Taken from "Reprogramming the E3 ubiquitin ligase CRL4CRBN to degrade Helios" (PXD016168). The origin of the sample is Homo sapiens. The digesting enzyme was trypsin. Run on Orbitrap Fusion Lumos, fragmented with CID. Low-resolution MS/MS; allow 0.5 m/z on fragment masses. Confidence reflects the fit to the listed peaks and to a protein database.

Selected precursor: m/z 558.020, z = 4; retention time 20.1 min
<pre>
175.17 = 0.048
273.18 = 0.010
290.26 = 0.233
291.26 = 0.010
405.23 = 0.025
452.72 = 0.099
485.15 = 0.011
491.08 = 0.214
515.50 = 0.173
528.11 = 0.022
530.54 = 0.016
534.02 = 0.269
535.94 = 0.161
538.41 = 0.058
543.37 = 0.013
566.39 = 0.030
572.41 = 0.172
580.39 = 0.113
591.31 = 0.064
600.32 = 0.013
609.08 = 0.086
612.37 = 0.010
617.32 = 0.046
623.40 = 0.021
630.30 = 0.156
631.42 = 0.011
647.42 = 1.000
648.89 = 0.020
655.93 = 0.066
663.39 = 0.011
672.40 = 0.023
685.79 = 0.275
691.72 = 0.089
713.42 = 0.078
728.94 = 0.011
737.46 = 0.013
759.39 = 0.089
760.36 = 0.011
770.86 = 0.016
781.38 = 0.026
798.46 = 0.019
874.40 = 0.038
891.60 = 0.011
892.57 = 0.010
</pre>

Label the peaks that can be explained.
175.17 is y1, 290.26 is y2, 405.23 is y3, 452.72 is y11^3, 491.08 is y12^3, 515.50 is b3 or b7^2, 534.02 is y13^3, 535.94 is y9^2, 572.41 is y14^3, 580.39 is b8^2, 591.31 is y10-H2O^2, 609.08 is b14^3, 617.32 is y5, 630.30 is b4, 631.42 is b4+i, 647.42 is b15^3, 672.40 is b10^2, 685.79 is b16^3, 759.39 is b5, 760.36 is b5+i, 874.40 is b6

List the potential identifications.
(+229.16)-LGDDEDREPSLRPDDDR
Confidence: firm, 99%